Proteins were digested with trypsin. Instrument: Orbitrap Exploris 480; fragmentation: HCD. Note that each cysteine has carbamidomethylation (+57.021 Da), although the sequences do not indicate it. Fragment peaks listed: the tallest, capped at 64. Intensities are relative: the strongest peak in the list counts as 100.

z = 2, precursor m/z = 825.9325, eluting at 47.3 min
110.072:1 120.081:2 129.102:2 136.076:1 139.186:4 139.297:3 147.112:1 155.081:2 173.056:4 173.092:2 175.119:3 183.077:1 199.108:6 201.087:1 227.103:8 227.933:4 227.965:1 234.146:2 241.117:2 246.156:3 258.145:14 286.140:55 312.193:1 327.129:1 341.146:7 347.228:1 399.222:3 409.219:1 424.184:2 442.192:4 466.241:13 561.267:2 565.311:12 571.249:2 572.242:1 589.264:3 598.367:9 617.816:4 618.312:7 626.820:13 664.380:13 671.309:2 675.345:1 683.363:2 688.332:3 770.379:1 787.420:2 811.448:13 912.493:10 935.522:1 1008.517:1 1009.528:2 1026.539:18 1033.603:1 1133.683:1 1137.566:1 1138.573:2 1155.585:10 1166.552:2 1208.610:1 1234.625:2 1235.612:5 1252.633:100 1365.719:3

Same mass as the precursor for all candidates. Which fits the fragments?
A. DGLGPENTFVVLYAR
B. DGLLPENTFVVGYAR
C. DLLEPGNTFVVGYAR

B, namely DGLLPENTFVVGYAR.

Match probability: 99%
Fragment ions:
- 1252.633: y(11)
- 286.140: b(3)
- 1026.539: y(9)
- 258.145: a(3)
- 626.820: y(11)^2
- 811.448: y(7)
- 664.380: y(6)
- 466.241: y(4)
- 565.311: y(5)
- 1155.585: y(10)
- 912.493: y(8)
- 227.103: internal PE
- 341.146: internal PEN
- 618.312: y(11)-NH3^2
- 199.108: internal PE-CO
- 1235.612: y(11)-NH3
- 617.816: y(11)-H2O^2
- 173.056: b(2)
- 442.192: internal PENT
- 175.119: y(1)
- 688.332: internal PENTFV
- 589.264: internal PENTF
- 399.222: b(4)
- 1365.719: y(12)
- 246.156: y(2)
- 1234.625: y(11)-H2O
- 683.363: y(12)^2
- 120.081: F immonium
- 409.219: y(3)
- 1137.566: y(10)-H2O
- 136.076: Y immonium